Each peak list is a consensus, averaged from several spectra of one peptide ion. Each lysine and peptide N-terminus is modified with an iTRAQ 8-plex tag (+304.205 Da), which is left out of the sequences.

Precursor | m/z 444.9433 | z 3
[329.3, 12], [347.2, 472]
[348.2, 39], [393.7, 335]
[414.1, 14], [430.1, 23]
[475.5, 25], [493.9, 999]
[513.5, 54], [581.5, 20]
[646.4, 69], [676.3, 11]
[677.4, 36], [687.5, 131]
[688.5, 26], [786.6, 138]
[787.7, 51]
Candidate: VALVVVTGDR
Estimated confidence: strong, 90%
Alternative assignments: none in contention
Modified residues: only the fixed ones
Share of listed intensity explained: 95%
Backbone bonds with an ion: 4 of 9
Protein: ATP synthase gamma chain 1, chloroplastic (ATPC1, Q01908)
Residues: 127-136
Annotated peaks:
* 347.2 = y3
* 646.4 = y6
* 430.1 = y8 2+
* 475.5 = b2
* 687.5 = b4
* 786.6 = b5
* 393.7 = b5 2+
* 493.9 = b7 2+
* 513.5 = b8-H2O 2+
* 688.5 = b4 isotope
* 787.7 = b5 isotope

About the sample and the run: Sample source (organism): Arabidopsis thaliana. Fragmentation: CID. MS2 resolution: low (0.5 m/z tolerance).